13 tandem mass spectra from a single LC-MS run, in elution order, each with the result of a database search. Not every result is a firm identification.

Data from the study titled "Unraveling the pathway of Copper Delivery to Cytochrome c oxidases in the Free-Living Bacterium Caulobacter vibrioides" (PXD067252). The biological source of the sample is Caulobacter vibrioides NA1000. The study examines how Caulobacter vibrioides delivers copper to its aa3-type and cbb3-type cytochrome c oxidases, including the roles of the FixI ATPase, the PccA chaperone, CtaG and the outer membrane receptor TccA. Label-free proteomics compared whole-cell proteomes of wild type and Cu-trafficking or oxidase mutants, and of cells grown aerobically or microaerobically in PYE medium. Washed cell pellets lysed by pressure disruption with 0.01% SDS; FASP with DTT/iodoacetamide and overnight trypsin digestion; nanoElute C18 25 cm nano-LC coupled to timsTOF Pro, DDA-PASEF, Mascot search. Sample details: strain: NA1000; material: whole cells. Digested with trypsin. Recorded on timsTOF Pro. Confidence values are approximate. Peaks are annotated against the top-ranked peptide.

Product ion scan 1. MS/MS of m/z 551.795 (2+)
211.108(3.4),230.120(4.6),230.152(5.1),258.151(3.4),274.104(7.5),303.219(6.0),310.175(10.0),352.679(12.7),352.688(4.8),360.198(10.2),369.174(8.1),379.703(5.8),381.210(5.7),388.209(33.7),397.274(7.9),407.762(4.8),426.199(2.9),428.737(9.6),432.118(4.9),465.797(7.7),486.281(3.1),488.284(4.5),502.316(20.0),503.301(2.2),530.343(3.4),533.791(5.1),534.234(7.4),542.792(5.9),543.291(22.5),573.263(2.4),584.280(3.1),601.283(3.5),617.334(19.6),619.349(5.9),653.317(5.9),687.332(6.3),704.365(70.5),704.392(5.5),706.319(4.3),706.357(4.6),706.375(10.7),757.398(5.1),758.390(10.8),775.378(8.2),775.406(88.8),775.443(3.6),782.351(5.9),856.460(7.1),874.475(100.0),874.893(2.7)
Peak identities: 303.219 y2; 502.316 y4; 617.334 y5; 704.365 y6; 352.688 y6++; 775.406 y7; 388.209 y7++; 874.475 y8; 601.283 b6; 687.332 y6-NH3; 757.398 y7-H2O; 758.390 y7-NH3; 856.460 y8-H2O; 428.737 y8-H2O++; 211.108 b2-H2O; 310.175 b3-H2O; 381.210 b4-H2O; 542.792 p-H2O++; 543.291 p-NH3++; 274.104 internal ASD
What it could be:
- EVVASDAQKR [near certain]
Bond coverage: 6 of 9

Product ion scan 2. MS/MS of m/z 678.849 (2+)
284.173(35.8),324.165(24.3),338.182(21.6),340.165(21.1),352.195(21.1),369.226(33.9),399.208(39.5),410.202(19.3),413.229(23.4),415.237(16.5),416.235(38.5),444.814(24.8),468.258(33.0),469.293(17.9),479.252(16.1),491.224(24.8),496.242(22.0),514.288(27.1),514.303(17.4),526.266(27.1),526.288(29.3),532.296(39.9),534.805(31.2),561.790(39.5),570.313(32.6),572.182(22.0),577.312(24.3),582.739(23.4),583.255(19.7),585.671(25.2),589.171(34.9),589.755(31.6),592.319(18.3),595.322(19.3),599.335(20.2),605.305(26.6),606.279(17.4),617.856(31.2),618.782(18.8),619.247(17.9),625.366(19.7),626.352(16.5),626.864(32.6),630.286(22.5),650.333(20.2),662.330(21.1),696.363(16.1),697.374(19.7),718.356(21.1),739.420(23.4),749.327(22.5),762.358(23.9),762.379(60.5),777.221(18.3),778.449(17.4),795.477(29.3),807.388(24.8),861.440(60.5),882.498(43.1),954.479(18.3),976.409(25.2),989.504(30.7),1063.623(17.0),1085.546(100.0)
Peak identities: 369.226 y3; 532.296 y4; 762.379 y6; 861.440 y7; 496.242 b5; 595.322 b6; 696.363 b7; 1085.546 b10; 352.195 y3-NH3; 577.312 b6-H2O; 807.388 b8-H2O; 468.258 a5; 324.165 internal SHV; 338.182 internal ISH
What it could be:
- ASISHVTEYPPR [near certain]
Bond coverage: 6 of 11

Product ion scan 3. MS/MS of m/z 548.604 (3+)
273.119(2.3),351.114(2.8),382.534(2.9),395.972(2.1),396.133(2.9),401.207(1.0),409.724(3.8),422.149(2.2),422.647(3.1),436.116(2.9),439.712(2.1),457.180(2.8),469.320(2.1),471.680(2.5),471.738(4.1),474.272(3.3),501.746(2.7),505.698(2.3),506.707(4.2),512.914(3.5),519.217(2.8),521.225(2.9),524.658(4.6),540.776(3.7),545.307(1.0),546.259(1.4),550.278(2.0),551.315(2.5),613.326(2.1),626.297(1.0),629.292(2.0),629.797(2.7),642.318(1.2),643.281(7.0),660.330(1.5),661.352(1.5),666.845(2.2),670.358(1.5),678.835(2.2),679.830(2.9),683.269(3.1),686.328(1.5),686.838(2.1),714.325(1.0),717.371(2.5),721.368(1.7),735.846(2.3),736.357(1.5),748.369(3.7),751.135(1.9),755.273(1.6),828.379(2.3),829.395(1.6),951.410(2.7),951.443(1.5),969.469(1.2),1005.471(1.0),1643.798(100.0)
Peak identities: 474.272 y4; 545.307 y5; 660.330 y6; 629.292 y10++; 678.835 y11++; 550.278 b4; 828.379 b6; 643.281 b10++; 642.318 y6-H2O; 748.369 y12-NH3++; 1643.798 p; 629.797 y10++ M+1
What it could be:
- MRVYYDRDADLAR [very likely]
Bond coverage: 8 of 12

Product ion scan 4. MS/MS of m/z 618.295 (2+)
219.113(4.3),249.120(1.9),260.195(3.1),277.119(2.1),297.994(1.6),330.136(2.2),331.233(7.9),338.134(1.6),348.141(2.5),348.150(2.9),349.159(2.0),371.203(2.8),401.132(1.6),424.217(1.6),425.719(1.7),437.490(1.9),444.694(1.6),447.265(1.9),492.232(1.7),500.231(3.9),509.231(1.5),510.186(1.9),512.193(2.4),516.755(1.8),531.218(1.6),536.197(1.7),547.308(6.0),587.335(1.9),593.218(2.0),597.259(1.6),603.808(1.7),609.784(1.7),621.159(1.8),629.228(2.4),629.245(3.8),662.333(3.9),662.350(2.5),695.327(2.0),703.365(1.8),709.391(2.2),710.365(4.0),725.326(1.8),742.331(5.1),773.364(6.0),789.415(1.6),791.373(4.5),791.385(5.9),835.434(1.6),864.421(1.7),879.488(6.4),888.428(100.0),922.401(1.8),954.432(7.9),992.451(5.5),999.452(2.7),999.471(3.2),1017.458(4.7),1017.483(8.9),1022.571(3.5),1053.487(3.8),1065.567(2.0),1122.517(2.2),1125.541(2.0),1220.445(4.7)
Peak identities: 703.365 y5; 888.428 y7; 1017.483 y8; 219.113 b2; 348.150 b3; 999.471 y8-H2O; 500.231 y8-H2O++; 791.373 b7-H2O; 609.784 p-NH3++; 277.119 internal FE
What it could be:
- AFEQGYLDHR [likely]

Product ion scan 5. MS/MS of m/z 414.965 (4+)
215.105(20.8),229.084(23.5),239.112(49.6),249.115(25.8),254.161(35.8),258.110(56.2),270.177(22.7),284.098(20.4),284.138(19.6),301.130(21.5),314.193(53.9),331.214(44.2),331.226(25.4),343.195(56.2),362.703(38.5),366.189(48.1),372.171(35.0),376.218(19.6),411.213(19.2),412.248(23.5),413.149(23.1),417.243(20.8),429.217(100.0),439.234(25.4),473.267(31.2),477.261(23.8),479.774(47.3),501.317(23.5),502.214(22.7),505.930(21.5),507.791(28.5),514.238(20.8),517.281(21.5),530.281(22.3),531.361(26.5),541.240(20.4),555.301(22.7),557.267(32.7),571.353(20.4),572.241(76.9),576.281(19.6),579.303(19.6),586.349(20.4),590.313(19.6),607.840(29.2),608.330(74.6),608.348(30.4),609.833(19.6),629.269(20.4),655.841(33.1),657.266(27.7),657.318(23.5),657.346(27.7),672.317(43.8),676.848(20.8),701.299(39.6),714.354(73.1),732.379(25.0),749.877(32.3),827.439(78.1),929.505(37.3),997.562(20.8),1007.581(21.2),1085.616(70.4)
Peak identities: 331.226 y2; 366.189 y6++; 507.791 y9++; 1085.616 y10; 607.840 y11++; 572.241 b5; 314.193 y2-NH3; 429.217 y3-NH3; 657.346 y5-NH3; 714.354 y6-NH3; 827.439 y7-NH3; 997.562 y9-NH3; 258.110 internal EAG; 372.171 internal AYH
What it could be:
- AAYHEAGLLGEVDRR [very likely]
Bond coverage: 5 of 14

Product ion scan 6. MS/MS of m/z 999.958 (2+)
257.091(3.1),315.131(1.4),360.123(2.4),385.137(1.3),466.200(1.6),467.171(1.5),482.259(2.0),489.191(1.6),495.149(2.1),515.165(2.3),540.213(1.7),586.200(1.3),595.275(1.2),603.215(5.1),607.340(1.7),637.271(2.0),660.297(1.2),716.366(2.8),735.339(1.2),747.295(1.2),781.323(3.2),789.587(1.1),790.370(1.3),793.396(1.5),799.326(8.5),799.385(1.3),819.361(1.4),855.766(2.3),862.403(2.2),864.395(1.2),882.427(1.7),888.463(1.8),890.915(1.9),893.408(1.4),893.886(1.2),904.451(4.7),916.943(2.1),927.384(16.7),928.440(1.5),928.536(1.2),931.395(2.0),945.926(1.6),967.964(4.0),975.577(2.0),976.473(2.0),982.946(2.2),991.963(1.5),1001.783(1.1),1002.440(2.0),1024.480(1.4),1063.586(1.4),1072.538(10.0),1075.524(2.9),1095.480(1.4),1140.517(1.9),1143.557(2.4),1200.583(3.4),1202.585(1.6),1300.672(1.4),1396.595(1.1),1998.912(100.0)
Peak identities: 904.451 y8; 1072.538 y10; 1143.557 y11; 1200.583 y12; 862.403 y17++; 890.915 y18++; 603.215 b6; 799.326 b8; 927.384 b10; 1095.480 b12; 790.370 y7-NH3; 781.323 b8-H2O; 1998.912 p; 385.137 internal GPDD
What it could be:
- M[Oxidation]AGPDDPVGAPAPSDVTETR [very likely]
Bond coverage: 7 of 19

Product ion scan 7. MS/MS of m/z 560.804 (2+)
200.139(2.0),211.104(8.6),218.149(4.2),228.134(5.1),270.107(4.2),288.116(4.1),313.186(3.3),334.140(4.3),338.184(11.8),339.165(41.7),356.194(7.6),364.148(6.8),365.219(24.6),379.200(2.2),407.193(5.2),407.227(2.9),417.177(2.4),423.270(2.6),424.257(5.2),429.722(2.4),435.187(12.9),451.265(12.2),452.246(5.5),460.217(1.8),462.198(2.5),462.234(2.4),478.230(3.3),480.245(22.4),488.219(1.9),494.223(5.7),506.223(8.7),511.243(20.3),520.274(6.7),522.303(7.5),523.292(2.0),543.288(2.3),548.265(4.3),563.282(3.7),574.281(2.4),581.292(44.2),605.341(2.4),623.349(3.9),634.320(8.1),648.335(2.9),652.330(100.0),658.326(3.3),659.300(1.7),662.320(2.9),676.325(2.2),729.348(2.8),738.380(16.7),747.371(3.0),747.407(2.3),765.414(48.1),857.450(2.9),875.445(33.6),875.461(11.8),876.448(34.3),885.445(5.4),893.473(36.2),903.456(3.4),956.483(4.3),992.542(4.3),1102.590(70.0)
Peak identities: 218.149 y2; 365.219 y3; 480.245 y4; 581.292 y5; 652.330 y6; 765.414 y7; 893.473 y8; 992.542 y9; 228.134 b2; 356.194 b3; 903.456 b8; 462.234 y4-H2O; 563.282 y5-H2O; 634.320 y6-H2O; 747.407 y7-H2O; 875.461 y8-H2O; 876.448 y8-NH3; 338.184 b3-H2O; 339.165 b3-NH3; 451.265 b4-H2O; 452.246 b4-NH3; 522.303 b5-H2O; 523.292 b5-NH3; 623.349 b6-H2O; 738.380 b7-H2O; 885.445 b8-H2O; 956.483 b9-H2O; 200.139 a2; 270.107 internal ATD-H2O; 288.116 internal ATD; 313.186 internal QIA; 334.140 internal DFA; 364.148 internal TDF; 435.187 internal ATDF
What it could be:
- QVQIATDFAK [near certain]
Bond coverage: 8 of 9

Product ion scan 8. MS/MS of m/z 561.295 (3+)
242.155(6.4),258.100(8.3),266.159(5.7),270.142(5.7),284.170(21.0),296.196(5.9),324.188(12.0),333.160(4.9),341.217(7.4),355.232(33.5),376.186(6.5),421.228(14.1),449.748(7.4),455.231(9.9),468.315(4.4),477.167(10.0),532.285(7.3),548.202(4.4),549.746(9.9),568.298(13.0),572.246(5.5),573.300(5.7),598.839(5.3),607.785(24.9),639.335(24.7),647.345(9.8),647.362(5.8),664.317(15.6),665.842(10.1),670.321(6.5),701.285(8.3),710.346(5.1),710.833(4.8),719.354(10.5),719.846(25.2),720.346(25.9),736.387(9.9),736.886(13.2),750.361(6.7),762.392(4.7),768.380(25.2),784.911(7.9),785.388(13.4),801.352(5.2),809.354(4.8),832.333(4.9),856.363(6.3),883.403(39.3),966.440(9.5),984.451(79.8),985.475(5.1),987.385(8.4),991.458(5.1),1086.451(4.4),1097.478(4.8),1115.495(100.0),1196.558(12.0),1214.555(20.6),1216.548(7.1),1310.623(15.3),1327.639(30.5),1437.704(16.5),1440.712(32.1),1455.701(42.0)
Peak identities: 284.170 y2; 421.228 y3; 568.298 y4; 639.335 y5; 768.380 y6; 883.403 y7; 984.451 y8; 1115.495 y9; 1214.555 y10; 607.785 y10++; 1327.639 y11; 664.317 y11++; 1455.701 y12; 355.232 b3; 468.315 b4; 266.159 y2-H2O; 750.361 y6-H2O; 966.440 y8-H2O; 1097.478 y9-H2O; 1196.558 y10-H2O; 1310.623 y11-NH3; 1437.704 y12-H2O; 719.354 y12-H2O++; 719.846 y12-NH3++; 341.217 internal QLV; 477.167 internal MTDE; 720.346 y12-NH3++ M+1
What it could be:
- LLQLVMTDEAFHHK [near certain]
Bond coverage: 11 of 13

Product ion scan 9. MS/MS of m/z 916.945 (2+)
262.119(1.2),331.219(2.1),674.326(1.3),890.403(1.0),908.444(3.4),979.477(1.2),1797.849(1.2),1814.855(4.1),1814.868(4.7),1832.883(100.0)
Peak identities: 331.219 y2; 262.119 b2; 674.326 b8; 908.444 b10; 979.477 y8-NH3; 890.403 b10-H2O; 1832.883 p
What it could be:
- FNAGGGLGYAFFQGDRR [very likely]
Bond coverage: 4 of 16

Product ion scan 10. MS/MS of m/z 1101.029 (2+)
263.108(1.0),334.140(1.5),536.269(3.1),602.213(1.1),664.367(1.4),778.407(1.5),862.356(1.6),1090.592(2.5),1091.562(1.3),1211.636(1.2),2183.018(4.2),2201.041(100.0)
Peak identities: 536.269 y4; 664.367 y5; 778.407 y6; 334.140 b3; 862.356 b8; 602.213 b6-H2O; 2201.041 p
What it could be:
- FDADGNEISDFVLNKPEYK [very likely]
Bond coverage: 5 of 18

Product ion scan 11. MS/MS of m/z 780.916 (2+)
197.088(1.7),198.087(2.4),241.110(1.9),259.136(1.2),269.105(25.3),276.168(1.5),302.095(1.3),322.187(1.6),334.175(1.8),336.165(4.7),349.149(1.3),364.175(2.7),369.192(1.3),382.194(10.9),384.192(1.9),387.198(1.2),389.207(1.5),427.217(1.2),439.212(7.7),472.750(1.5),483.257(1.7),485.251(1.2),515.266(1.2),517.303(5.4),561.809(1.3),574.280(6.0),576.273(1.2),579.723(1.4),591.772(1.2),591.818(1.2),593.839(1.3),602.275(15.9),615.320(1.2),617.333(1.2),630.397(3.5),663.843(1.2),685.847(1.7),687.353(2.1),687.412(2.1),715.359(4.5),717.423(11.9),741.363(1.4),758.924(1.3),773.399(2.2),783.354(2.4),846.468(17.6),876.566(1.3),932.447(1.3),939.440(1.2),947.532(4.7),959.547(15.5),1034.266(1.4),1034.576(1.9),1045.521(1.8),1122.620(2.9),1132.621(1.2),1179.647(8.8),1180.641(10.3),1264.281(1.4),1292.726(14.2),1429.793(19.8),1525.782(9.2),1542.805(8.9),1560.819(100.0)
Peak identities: 276.168 y2; 517.303 y4; 630.397 y5; 717.423 y6; 846.468 y7; 959.547 y8; 1122.620 y9; 561.809 y9++; 1179.647 y10; 1292.726 y11; 1429.793 y12; 269.105 b2; 382.194 b3; 439.212 b4; 602.275 b5; 715.359 b6; 259.136 y2-NH3; 387.198 y3-NH3; 364.175 b3-H2O; 241.110 a2; 574.280 a5; 1560.819 p; 334.175 internal LGY; 1180.641 y10 M+1
What it could be:
- MHLGYIESLLQTR [near certain]
Bond coverage: 10 of 12

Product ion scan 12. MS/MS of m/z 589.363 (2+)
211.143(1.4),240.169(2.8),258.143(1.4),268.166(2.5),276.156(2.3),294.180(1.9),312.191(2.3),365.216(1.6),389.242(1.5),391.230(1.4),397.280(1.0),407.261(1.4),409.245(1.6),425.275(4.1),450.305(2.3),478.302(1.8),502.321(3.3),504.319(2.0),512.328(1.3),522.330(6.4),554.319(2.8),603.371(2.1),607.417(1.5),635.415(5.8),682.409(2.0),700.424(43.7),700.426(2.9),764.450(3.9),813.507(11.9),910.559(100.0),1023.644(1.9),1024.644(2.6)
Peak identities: 276.156 y2; 389.242 y3; 502.321 y4; 603.371 y5; 700.424 y6; 813.507 y7; 407.261 y7++; 910.559 y8; 1023.644 y9; 512.328 y9++; 268.166 b3; 365.216 b4; 478.302 b5; 258.143 y2-H2O; 682.409 y6-H2O; 240.169 a3; 450.305 a5; 211.143 internal PI; 294.180 internal LPT-H2O; 312.191 internal LPT; 409.245 internal PLPT; 425.275 internal LPTL; 522.330 internal PLPTL; 554.319 internal PTLIE; 635.415 internal PLPTLI
What it could be:
- GPIPLPTLIEK [near certain]
Bond coverage: 8 of 10

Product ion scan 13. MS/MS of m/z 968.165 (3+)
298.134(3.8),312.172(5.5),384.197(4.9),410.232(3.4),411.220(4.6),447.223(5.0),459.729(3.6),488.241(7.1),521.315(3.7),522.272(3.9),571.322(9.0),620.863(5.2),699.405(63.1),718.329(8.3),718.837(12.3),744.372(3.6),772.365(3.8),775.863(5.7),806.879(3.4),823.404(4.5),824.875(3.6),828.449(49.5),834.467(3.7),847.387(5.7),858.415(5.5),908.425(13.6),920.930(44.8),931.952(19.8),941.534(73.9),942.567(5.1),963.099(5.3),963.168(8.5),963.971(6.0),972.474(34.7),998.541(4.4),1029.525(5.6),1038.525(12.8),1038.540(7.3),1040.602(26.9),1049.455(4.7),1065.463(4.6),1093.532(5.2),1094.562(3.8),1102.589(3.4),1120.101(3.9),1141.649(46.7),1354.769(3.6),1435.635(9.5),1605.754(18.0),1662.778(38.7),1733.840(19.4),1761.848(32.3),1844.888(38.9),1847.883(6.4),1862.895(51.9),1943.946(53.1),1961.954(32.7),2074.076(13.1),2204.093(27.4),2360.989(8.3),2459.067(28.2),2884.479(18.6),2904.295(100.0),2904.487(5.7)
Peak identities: 699.405 y7; 828.449 y8; 941.534 y9; 1040.602 y10; 1141.649 y11; 620.863 y12++; 1354.769 y14; 834.467 y17++; 908.425 b7; 718.329 b12++; 1605.754 b14; 1662.778 b15; 1761.848 b16; 1862.895 b17; 931.952 b17++; 1961.954 b18; 2204.093 b20; 1844.888 b17-H2O; 1943.946 b18-H2O; 972.474 b18-H2O++; 1029.525 b19-NH3++; 718.837 b12++ M+1
What it could be:
- LSWYDSRPETAEIGGVTVLEPAELAAK [very likely]
Bond coverage: 11 of 26